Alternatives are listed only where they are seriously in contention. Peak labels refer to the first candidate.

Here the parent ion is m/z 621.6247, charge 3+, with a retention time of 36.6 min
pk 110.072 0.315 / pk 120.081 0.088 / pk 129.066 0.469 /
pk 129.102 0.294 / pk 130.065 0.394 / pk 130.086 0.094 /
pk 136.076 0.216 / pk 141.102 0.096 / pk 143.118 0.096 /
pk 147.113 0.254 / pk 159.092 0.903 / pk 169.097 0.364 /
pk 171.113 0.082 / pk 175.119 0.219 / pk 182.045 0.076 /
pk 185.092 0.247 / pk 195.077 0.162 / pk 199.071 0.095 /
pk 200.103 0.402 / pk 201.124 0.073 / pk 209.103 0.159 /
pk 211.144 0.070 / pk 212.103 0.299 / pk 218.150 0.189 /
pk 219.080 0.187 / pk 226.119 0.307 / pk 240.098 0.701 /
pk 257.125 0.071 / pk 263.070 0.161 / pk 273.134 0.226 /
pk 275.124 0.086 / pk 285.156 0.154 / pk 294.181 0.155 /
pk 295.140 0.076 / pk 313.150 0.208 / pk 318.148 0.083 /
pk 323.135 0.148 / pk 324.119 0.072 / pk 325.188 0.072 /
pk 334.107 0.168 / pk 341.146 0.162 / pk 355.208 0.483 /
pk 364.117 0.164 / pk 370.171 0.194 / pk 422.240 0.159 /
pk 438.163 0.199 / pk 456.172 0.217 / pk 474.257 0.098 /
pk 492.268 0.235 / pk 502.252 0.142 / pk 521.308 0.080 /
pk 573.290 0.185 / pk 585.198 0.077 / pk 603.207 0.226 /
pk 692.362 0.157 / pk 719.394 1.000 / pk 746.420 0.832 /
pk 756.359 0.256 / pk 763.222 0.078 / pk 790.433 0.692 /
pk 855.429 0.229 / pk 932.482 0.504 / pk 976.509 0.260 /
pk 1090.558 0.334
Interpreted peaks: {"y1": 147.113, "y2": 218.150, "y3": 355.208, "y4": 492.268, "y7": 719.394, "y8": 790.433, "y9": 976.509, "y10": 1090.558, "b2": 240.098, "b3": 341.146, "b4": 456.172, "b5": 603.207, "y1-H2O": 129.102, "y1-NH3": 130.086, "y2-NH3": 201.124, "y4-H2O": 474.257, "b3-H2O": 323.135, "b3-NH3": 324.119, "b4-H2O": 438.163, "b5-H2O": 585.198, "a2": 212.103, "a3": 313.150, "internal AG": 129.066, "internal AV-CO": 143.118, "internal AV": 171.113, "internal HA": 209.103, "internal M(+15.99)A": 219.080, "internal DM(+15.99)": 263.070, "internal HH": 275.124, "internal AVN": 285.156, "internal M(+15.99)AV": 318.148, "internal DM(+15.99)A": 334.107, "internal TDM(+15.99)": 364.117, "imm. H": 110.072, "imm. W": 159.092}
Best match: (-17.03)-QQTDM(+15.99)AVNWAGGLHHAK
Match probability: 99%
Mods: cyclisation to pyroglutamate on the N-terminus and oxidation on M5
Calculated mass: 1861.8530 Da
Error: -0.4 ppm
Bond coverage: 12 of 16
Source protein: Histone deacetylase 2 (HDAC2, Q92769)
Residues: 128-144
Species: Homo sapiens

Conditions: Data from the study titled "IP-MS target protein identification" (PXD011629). Conditions of this sample: material: SDS-PAGE gel band of immunoprecipitate; treatment: immunoprecipitation with monoclonal antibody; extract: antibody pull-down, in-gel digest. Proteins were digested with trypsin. The data were collected using HCD fragmentation.